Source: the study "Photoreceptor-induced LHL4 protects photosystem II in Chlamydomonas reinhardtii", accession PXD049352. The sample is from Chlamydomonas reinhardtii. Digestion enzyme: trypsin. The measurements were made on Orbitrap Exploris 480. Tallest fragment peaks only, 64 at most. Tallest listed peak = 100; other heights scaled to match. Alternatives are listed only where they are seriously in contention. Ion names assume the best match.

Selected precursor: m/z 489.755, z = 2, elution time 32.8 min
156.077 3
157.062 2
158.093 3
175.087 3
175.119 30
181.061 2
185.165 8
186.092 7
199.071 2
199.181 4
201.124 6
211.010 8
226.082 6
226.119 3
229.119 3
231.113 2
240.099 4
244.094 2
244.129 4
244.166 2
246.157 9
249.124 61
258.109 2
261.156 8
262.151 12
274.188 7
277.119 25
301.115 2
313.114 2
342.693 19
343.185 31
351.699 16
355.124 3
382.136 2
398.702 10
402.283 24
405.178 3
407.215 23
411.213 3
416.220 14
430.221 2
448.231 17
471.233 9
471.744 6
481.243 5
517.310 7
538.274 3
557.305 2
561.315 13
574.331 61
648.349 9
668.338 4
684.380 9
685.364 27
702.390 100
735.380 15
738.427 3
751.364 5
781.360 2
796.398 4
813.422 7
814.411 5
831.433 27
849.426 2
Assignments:
- y1+, 175.119
- y2+, 274.188
- y3+, 402.283
- y4+, 517.310
- y5+, 574.331
- y6+, 702.390
- y6++, 351.699
- y7+, 831.433
- y7++, 416.220
- b2+, 277.119
- b3+, 405.178
- y1-NH3+, 158.093
- y5-NH3+, 557.305
- y6-H2O+, 684.380
- y6-NH3+, 685.364
- y6-H2O++, 342.693
- y6-NH3++, 343.185
- y7-H2O+, 813.422
- y7-NH3+, 814.411
- y7-H2O++, 407.215
- a2+, 249.124
- precursor-NH3++, 481.243
- internal EQ-H2O, 240.099
- internal DK, 244.129
- internal EQ, 258.109
- internal QGD, 301.115
Best candidate: FEQGDKVR
Match confidence: 0.99
Formula: C42H67N13O14
Matched intensity: 71%
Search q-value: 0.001
Protein: Ferroxidase-like protein (FOX1, Q8LL91)
Measured neutral mass: 977.495 Da
Peptide ends: one end was not made by the enzyme